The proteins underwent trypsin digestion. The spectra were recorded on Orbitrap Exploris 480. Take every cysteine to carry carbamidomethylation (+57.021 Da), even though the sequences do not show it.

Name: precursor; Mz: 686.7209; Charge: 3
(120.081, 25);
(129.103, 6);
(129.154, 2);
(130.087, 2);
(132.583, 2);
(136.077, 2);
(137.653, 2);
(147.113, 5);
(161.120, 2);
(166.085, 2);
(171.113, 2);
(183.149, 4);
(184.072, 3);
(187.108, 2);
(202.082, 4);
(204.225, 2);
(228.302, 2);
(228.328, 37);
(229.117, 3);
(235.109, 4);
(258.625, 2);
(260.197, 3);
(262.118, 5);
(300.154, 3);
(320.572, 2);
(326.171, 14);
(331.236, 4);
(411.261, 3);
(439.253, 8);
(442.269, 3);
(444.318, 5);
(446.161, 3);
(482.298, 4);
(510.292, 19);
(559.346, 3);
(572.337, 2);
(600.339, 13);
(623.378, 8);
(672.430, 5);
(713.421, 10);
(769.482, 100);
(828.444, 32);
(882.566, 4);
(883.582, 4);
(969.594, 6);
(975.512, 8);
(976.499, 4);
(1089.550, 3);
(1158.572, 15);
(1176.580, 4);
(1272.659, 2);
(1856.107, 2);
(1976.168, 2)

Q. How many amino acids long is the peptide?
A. It has 19 residues.

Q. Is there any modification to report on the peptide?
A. No, nothing to report.

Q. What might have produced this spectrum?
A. KAELSAIDFNSLPLDLAIK
Confidence: 0.99

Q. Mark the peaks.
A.
m/z 147.113: y1
m/z 260.197: y2
m/z 331.236: y3
m/z 444.318: y4
m/z 559.346: y5
m/z 672.430: y6
m/z 769.482: y7
m/z 882.566: y8
m/z 969.594: y9
m/z 442.269: b4
m/z 600.339: b6
m/z 713.421: b7
m/z 828.444: b8
m/z 975.512: b9
m/z 1089.550: b10
m/z 1176.580: b11
m/z 129.103: y1-H2O
m/z 130.087: y1-NH3
m/z 1158.572: b11-H2O
m/z 1272.659: b12-NH3
m/z 572.337: a6
m/z 184.072: int(NS-H2O)
m/z 202.082: int(NS)
m/z 229.117: int(ID)
m/z 262.118: int(FN)
m/z 300.154: int(AID)
m/z 326.171: int(PLD)
m/z 411.261: int(SLPL)
m/z 439.253: int(LPLD)
m/z 510.292: int(PLDLA)
m/z 623.378: int(PLDLAI)
m/z 120.081: imm F

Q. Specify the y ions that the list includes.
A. y1, y2, y3, y4, y5, y6, y7, y8 and y9.

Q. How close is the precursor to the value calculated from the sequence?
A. theoretical_mz=686.7209; error=0.0 ppm.

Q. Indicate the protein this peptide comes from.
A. Thiol:disulfide interchange protein (dsbC, A0AAX2J347), residues 122 to 140.

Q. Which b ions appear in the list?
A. b4, b6, b7, b8, b9, b10 and b11.